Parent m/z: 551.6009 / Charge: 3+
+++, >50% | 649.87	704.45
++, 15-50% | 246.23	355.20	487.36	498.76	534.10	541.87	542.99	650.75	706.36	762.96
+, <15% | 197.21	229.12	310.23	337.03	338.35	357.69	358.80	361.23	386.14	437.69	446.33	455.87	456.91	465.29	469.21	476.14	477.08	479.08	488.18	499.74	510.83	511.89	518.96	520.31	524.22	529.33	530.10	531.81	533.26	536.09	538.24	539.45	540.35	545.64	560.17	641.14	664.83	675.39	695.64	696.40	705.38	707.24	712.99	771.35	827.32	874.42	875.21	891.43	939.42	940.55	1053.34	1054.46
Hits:
  KLIPEENDTHDDAR: 99%
Formula: C68H109N21O27; Monoisotopic mass: 1651.7802 Da; Share of listed intensity explained: 42%; Bonds covered: 7 of 13; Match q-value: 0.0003; Protein: Lipoxygenase (KP509_04G085100, A0A8T2UYV8); Protein positions: 816-829; Precursor neutral mass: 1651.781 Da
Explained peaks:
mz,ion
246.23,y2
361.23,y3
476.14,y4
649.87,y11²⁺
706.36,y12²⁺
762.96,y13²⁺
355.20,b3
939.42,b8
704.45,b12²⁺
229.12,y2-NH3
695.64,b12-H2O²⁺ or b12-NH3²⁺
940.55,b8+i

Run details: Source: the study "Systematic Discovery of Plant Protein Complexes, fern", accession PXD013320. The biological material was derived from Ceratopteris richardii. The sample: run type: fraction series; material: frond extract; extract: native extract, size exclusion chromatography. Protease used: trypsin. Measurements were performed with Orbitrap Fusion as the instrument. Fragment masses are of low resolution, good to about 0.5 m/z.